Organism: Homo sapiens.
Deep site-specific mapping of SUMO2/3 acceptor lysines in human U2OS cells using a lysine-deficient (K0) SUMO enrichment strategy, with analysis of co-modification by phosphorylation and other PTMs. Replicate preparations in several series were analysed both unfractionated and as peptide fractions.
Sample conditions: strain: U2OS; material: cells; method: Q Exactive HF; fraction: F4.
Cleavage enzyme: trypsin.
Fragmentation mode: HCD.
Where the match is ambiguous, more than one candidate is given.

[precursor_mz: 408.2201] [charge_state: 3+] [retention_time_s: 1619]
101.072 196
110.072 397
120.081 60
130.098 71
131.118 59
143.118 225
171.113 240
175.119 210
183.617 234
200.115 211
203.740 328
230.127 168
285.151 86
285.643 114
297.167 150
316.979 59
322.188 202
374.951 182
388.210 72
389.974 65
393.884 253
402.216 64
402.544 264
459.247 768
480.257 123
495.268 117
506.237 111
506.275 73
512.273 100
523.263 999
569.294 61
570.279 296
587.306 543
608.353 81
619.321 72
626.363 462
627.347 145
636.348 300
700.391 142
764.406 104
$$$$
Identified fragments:
imm(Q): 101.072
imm(H): 110.072
imm(F): 120.081
y_1: 175.119
b_1: 200.115
y_3 2+: 230.127
y_4-NH3 2+: 285.643
b_2: 297.167
y_2: 322.188
precursor-H2O 3+: 402.216
precursor-NH3 3+: 402.544
y_3: 459.247
a_4: 495.268
b_4-NH3: 506.237
y_8 2+: 512.273
b_4: 523.263
y_4-H2O: 569.294
y_4-NH3: 570.279
y_4: 587.306
a_5: 608.353
b_5-NH3: 619.321
b_5: 636.348
y_5: 700.391
b_6: 764.406
ID: (carb)-RPPEIQHFR
Confidence: firm
Mods: carbamylation on the N-terminus
Calculated monoisotopic mass: 1221.6367 Da
Precursor mass error: +1.5 ppm
Backbone bonds with an ion: 7 of 8
Species: Homo sapiens
Observed mass: 1221.638 Da
Residues the ladder does not order: P3-E4